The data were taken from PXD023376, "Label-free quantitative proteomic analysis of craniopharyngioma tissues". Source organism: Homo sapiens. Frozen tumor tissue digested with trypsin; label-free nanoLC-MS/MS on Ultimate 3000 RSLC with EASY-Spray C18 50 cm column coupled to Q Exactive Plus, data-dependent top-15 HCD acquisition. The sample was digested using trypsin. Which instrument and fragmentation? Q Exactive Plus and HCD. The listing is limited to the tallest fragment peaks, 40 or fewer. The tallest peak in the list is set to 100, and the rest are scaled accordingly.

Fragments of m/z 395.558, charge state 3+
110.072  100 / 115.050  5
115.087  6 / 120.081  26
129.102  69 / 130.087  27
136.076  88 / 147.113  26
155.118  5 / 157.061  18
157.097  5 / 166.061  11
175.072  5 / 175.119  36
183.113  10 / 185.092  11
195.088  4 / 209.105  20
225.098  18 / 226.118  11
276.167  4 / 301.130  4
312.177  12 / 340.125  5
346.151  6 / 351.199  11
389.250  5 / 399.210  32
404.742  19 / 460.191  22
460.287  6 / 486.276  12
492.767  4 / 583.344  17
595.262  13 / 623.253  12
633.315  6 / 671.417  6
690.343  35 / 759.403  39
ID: KFIAYC[Carbamidomethyl]RVK (confidence 80%); KAPQHTAVGFK picked at isotope +1 (confidence 5%)
The fragments do not clearly separate these candidates.
Observed mass: 1183.652 Da
Interpreted peaks for the leading candidate: 120.081 -> imm. F, 129.102 -> y1-H2O, 130.087 -> y1-NH3, 136.076 -> imm. Y, 147.113 -> y1, 276.167 -> b2, 312.177 -> b5^2, 389.250 -> b3, 460.287 -> b4